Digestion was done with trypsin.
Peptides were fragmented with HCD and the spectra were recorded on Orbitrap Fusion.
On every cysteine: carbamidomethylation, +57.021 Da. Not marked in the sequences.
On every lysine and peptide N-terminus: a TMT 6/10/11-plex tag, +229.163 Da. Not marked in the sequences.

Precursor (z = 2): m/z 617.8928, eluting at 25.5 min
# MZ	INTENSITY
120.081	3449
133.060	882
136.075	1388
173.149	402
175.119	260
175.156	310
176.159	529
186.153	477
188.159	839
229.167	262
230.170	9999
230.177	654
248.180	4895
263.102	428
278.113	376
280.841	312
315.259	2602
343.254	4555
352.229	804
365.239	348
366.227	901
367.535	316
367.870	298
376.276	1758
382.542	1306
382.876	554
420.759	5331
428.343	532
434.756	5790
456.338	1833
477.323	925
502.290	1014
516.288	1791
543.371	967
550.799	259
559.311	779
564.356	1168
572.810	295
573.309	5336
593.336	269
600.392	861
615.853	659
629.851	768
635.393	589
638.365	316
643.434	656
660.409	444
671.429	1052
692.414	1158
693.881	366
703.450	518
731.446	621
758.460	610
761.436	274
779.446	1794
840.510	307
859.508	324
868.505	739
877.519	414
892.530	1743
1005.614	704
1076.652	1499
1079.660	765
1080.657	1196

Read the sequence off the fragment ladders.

For precursor m/z 617.8928 and charge 2+: neutral mass 1233.771 Da.

y series, read from the C-terminus, beginning at water plus a proton (19.018):
y1 376.276: +357.258 = K(+229.16)
y2 477.323: +101.047 = T
y3 564.356: +87.033 = S
y4 635.393: +71.037 = A
y5 692.414: +57.021 = G
y6 779.446: +87.032 = S
y7 892.530: +113.084 = L/I
From the final y ion to the full peptide (MH+): 342.25 = L/I with the terminal +229.16

b series (read from the N-terminus; start 1.007, a proton):
b1 343.254: +342.247 = L/I with the terminal +229.16
b2 456.338: +113.084 = L/I
b3 543.371: +87.033 = S
b4 600.392: +57.021 = G
b5 671.429: +71.037 = A
b6 758.460: +87.031 = S
b7 859.508: +101.048 = T
End of the b ladder to MH+ - H2O: 357.26 = K(+229.16)

Match: LLSGASTK, calculated mass 1233.770 Da. Telling L from I takes more than these masses.

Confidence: confident
Fragment matches: cleaved tag 230.170, b1 343.254, a1 315.259, b2 456.338, y6 779.446, y1 376.276, y7 892.530, y3 564.356, y5 692.414, b5 671.429, b3 543.371, y2 477.323, b4 600.392, a5 643.434, b6 758.460, y4 635.393, a2 428.343, b7 859.508, y6-H2O 761.436